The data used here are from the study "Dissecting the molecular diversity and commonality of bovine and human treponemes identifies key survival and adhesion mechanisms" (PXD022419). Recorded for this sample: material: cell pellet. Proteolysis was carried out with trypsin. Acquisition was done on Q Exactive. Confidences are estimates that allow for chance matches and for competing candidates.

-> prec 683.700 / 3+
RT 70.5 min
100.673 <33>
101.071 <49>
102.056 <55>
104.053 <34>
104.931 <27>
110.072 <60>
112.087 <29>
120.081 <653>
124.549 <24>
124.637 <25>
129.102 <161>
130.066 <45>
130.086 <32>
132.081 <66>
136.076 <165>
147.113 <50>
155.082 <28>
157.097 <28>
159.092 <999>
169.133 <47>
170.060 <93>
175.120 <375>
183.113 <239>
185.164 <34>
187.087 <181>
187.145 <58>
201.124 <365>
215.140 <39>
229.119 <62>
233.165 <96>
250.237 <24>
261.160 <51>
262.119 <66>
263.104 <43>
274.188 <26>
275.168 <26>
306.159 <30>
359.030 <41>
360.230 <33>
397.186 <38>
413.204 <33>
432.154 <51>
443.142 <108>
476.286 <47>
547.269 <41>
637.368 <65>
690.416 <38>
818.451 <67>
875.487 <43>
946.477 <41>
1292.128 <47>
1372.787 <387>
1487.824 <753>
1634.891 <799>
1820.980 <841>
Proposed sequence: EVWFDVLREGQTLSTIR
Match confidence: 0.50
Other candidates: EVWFDVLREGQTLSTLR, 0.50
Precursor neutral mass: 2048.078 Da
Fragment ions (best match): 159.092 = Imm-W, 1820.980 = y_15, 1634.891 = y_14, 1487.824 = y_13, 120.081 = Imm-F, 1372.787 = y_12, 175.120 = y_1, 201.124 = a_2, 637.368 = y_11++, 229.119 = b_2, 187.145 = internal-TL-CO, 102.056 = a_1, 101.071 = Imm-Q, 476.286 = y_4, 263.104 = internal-FD, 215.140 = internal-TL, 690.416 = y_6, 397.186 = b_3-H2O, 112.087 = Imm-R-NH3